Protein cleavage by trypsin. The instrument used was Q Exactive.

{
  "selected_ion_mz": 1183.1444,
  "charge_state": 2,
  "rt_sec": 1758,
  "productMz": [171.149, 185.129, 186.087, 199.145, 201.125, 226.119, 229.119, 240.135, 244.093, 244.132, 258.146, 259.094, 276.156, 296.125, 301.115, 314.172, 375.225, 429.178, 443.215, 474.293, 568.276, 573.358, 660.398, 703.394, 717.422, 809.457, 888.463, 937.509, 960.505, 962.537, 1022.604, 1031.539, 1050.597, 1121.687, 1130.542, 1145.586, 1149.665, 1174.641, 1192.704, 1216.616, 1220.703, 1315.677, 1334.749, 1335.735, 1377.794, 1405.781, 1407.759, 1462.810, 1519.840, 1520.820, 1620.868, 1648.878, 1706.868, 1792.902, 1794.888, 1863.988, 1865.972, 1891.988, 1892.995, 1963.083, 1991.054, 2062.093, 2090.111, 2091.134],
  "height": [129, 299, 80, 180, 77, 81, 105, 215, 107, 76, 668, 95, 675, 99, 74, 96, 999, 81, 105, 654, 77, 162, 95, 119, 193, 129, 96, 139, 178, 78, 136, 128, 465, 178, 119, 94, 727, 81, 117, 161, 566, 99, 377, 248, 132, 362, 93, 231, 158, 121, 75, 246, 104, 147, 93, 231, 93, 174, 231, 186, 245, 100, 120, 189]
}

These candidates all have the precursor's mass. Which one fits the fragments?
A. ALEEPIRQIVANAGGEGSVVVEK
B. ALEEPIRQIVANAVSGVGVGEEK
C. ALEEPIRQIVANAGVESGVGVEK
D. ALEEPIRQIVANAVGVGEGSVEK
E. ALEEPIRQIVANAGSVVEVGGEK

ALEEPIRQIVANAGGEGSVVVEK, labeled A.

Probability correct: 99%
Labelled peaks: 276.156: y2, 375.225: y3, 474.293: y4, 573.358: y5, 660.398: y6, 717.422: y7, 960.505: y10, 1031.539: y11, 1145.586: y12, 1216.616: y13, 1315.677: y14, 185.129: b2, 314.172: b3, 443.215: b4, 809.457: b7, 937.509: b8, 1050.597: b9, 1149.665: b10, 1220.703: b11, 1334.749: b12, 1405.781: b13, 703.394: b13++, 1462.810: b14, 1519.840: b15, 1648.878: b16, 1792.902: b18, 1891.988: b19, 1991.054: b20, 2090.111: b21, 258.146: y2-H2O, 888.463: b18-NH3++, 1022.604: a9, 1192.704: a11, 1377.794: a13, 1620.868: a16, 1863.988: a19, 1174.641: parent-NH3++, 171.149: int. VV-CO, 186.087: int. AN, 199.145: int. VV, 201.125: int. VE-CO, 226.119: int. GSV-H2O, 229.119: int. VE, 244.093: int. GGE, 244.132: int. GSV, 259.094: int. EE, 301.115: int. GGEG, 1892.995: b19 iso1